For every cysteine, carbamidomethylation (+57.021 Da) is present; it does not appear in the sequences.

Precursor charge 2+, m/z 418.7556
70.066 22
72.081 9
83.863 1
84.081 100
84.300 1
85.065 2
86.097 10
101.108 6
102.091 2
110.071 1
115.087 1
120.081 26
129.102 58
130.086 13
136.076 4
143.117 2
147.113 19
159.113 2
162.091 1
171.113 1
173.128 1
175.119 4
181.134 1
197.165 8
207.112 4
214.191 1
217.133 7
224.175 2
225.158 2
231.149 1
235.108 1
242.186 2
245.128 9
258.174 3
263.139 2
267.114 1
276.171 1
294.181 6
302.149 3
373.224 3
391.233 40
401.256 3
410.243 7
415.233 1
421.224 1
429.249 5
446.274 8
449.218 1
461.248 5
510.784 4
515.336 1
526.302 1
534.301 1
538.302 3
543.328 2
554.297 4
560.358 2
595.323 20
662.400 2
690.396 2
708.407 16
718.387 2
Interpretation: KLGFPFK
Est. probability: 0.99
Competing matches: n/a
Modified residues: none; Formula: C43H65N9O8; Monoisotopic mass: 835.4956 Da; Precursor error: +1.2 ppm; Explained intensity: 85%; Bond coverage: 6 of 6; Protein match: Large ribosomal subunit protein uL5 (rplE, A0A9R0NRD2); Protein positions: 179-185; Organism: Amycolatopsis mediterranei; Precursor neutral mass: 835.497 Da
Annotation:
imm(K-NH3): 84.081
y1-H2O: 129.102
y3: 391.233
imm(F): 120.081
imm(P): 70.066
y5: 595.323
y1: 147.113
y6: 708.407
y1-NH3: 130.086
imm(L/I): 86.097
internal FP: 245.128
b4: 446.274
p-NH3++: 410.243
internal FP-CO: 217.133
y2: 294.181
a1: 101.108
b4-NH3: 429.249
internal GFP: 302.149
y3-H2O: 373.224
y4: 538.302
b5: 543.328
b2-NH3: 225.158
b2-H2O: 224.175
a6: 662.400
b6: 690.396
internal LG-CO: 143.117
b2: 242.186
y2-H2O: 276.171
internal LGFP: 415.233
a5: 515.336
b5-NH3: 526.302
a2: 214.191
internal GFPF: 449.218
internal LG: 171.113

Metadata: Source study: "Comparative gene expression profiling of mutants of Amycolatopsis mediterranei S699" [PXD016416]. The sample was taken from Amycolatopsis mediterranei S699. Cells lysed in SDS/DTT buffer with heat-freeze cycles and bead beating, acetone/TCA precipitation, trypsin digestion (in-solution or in-gel), nanoLC C18 reversed-phase with data-dependent MS/MS on an Orbitrap. The sample: material: cells. enzyme=trypsin. Acquired on Q Exactive.